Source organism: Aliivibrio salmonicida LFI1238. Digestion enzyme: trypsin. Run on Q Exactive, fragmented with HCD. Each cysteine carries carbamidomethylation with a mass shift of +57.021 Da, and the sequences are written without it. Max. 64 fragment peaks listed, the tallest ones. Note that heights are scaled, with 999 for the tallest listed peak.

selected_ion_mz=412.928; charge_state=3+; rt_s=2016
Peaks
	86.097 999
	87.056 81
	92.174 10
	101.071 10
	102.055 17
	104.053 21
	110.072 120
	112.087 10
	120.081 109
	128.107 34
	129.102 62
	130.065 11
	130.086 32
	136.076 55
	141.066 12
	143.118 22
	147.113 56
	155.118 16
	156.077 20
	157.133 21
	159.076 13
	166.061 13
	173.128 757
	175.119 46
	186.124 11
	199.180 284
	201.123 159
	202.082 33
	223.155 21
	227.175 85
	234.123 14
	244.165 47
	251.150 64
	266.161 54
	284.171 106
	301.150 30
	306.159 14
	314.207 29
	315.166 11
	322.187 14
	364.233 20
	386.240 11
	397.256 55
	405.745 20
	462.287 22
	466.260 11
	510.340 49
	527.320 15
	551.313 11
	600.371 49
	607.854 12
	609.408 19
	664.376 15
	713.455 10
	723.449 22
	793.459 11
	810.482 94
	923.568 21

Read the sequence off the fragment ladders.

The uncharged mass of the precursor at m/z 412.928 (3+) is 1235.762 Da.

Beginning at water plus a proton (19.018), read the y ions from the C-terminus:
y1 147.113: +128.095 = K
y2 284.171: +137.058 = H
y3 397.256: +113.085 = L/I
y4 510.340: +113.084 = L/I
y5 609.408: +99.068 = V
y6 723.449: +114.041 = N
y7 810.482: +87.033 = S
y8 923.568: +113.086 = L/I
Subtract the last y ion from the whole peptide (MH+): 313.20 = a gap that this step does not resolve

The b series goes from the N-terminus, and its starting value is a proton (1.007):
b2 201.123: +200.116 = tentatively L/I + S, or T + V, order unknown
b3 314.207: +113.084 = L/I

Together the steps give <gap 200.116>LLSNVLLHK, with each open stretch written as its mass. Read L as L or I.

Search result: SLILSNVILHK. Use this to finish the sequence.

SL weighs 200.116, for the gap of 200.116.
The peptide's calculated mass is 1235.760 Da.

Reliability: 99%
Annotation: y1 at 147.113; y2 at 284.171; y3 at 397.256; y4 at 510.340; y5 at 609.408; y6 at 723.449; y7 at 810.482; y7++ at 405.745; y8 at 923.568; y8++ at 462.287; b2 at 201.123; b3 at 314.207; y1-H2O at 129.102; y1-NH3 at 130.086; y2-H2O at 266.161; y7-NH3 at 793.459; a2 at 173.128; int(LI-CO) at 199.180; int(SN) at 202.082; int(LH-CO) at 223.155; int(LI) at 227.175; int(LH) at 251.150; int(SNV) at 301.150; int(LSN) at 315.166; int(ILH) at 364.233; L/I immonium at 86.097; N immonium at 87.056; H immonium at 110.072